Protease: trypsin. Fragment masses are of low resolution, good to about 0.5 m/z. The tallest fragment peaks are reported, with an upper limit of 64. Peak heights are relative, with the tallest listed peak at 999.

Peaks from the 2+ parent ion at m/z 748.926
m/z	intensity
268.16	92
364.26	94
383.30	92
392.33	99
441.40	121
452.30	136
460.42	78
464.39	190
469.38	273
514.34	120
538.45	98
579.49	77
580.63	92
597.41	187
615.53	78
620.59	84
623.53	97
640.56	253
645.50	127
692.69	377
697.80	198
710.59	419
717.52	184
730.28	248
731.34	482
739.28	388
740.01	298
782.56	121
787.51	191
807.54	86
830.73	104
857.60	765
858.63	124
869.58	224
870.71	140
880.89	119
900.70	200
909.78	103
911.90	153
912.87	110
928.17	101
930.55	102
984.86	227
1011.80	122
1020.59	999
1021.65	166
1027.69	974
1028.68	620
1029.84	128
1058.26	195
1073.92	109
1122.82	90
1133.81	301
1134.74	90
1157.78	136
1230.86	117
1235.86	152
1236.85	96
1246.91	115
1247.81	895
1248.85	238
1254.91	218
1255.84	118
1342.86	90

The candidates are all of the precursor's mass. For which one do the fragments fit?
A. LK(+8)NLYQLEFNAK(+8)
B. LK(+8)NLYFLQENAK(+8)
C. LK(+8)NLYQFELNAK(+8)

B
The counts of b and y ions that match are 11 for A, 17 for B and 10 for C.

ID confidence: confident
Assignments:
- 364.26: b3
- 460.42: b4-NH3
- 469.38: y4
- 597.41: y5
- 615.53: y10-H2O(2+)
- 623.53: b5-NH3
- 640.56: b5
- 692.69: y11(2+)
- 710.59: y6
- 740.01: parent-H2O(2+)
- 787.51: b6
- 857.60: y7
- 858.63: y7 iso1
- 900.70: b7
- 1011.80: b8-NH3
- 1020.59: y8
- 1021.65: y8 iso1
- 1133.81: y9
- 1134.74: y9 iso1
- 1157.78: b9
- 1247.81: y10
- 1248.85: y10 iso1
- 1342.86: b11